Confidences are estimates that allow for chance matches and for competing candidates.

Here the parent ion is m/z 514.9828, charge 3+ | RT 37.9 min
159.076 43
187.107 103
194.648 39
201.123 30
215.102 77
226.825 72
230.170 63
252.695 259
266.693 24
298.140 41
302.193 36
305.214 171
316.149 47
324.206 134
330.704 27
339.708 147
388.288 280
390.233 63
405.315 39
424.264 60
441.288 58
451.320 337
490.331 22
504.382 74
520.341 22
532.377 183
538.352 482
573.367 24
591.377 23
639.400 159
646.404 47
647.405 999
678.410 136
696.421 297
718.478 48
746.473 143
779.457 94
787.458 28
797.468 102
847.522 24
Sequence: K(tmtpro)VDVTGTSK(tmtpro)
Probability correct: 0.85
Other contenders: (tmtpro)-KVDVTGTSK(tmtpro) (0.10)
Modified residues: a TMTpro tag on K1 and a TMTpro tag on K9; Chemical formula: C55[13C]14H121N13[15N]4O21; Theoretical neutral mass: 1541.9274 Da; Share of listed intensity explained: 81%; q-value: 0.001; Observed mass: 1541.927 Da
Matched peaks for the first candidate: TG internal = 159.08; VD-28 internal = 187.11; VT internal = 201.12; VD internal = 215.10; b2^2+ = 266.69; DVT-18 internal = 298.14; tag ion = 305.21; DVT internal = 316.15; b3^2+ = 324.21; y4-18^2+ = 339.71; y5-18^2+ = 390.23; a1 = 405.32; b5^2+ = 424.26; y1 = 451.32; a2 = 504.38; y2-18 = 520.34; b2 = 532.38; y2 = 538.35; y3 = 639.40; b3 = 647.41; y4-18 = 678.41; y4 = 696.42; a4 = 718.48; b4 = 746.47; y5-18 = 779.46; y5 = 797.47; b5 = 847.52

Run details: For digestion, trypsin was used. MS/MS acquired on Orbitrap Fusion Lumos.